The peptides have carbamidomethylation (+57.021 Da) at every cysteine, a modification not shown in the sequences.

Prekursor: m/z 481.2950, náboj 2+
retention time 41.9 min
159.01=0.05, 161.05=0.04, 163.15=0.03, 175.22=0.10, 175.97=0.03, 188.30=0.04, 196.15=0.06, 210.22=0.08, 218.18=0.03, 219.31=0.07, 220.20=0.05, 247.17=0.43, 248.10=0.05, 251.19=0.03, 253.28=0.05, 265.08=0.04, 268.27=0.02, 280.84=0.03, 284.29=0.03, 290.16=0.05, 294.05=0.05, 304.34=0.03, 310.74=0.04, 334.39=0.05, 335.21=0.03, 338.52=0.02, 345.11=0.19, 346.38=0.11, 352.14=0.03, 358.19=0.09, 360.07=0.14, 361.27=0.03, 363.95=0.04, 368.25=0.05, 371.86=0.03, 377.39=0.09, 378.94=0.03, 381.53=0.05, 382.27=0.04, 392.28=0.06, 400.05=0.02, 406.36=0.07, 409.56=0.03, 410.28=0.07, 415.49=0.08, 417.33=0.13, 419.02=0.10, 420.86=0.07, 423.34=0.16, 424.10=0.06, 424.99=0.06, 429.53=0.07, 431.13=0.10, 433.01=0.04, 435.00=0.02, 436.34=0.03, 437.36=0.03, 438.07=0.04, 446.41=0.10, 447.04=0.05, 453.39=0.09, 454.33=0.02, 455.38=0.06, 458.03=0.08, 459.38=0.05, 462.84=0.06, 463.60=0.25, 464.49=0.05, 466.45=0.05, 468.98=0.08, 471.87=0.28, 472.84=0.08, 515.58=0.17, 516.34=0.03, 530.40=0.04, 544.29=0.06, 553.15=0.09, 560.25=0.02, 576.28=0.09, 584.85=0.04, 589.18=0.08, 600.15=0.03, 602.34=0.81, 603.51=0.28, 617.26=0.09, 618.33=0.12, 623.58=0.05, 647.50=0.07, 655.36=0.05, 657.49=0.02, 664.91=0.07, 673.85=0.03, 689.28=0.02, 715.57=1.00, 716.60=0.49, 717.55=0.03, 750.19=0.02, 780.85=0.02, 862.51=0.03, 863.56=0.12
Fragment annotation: 175.22: y1 +R | 345.11: y3 +GI | 515.58: y5 +GL | 602.34: y6 +S | 715.57: y7 +I | 358.19: y7++ | 862.51: y8 +F | 247.17: b2 +VF | 360.07: b3 +I | 617.26: b6 +SGL | 361.27: b3 13C | 603.51: y6 13C | 716.60: y7 13C
Candidate: VFISGLGIR
Conf.: 99%
Could also be: none
Mods: none
Molecular formula: C45H76N12O11
Precursor mass error: -0.2 ppm
Explained intensity: 43%
Cleavages seen: 6 of 8
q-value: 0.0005
Precursor neutral mass: 960.575 Da
Order not shown by the fragments: G5-L6, G7-I8

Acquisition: The sample originates from Verticillium longisporum. Proteolytic enzyme: trypsin. Fragmentation was carried out by CID, with LTQ Orbitrap Velos as the instrument. MS2 resolution: low (0.5 m/z tolerance).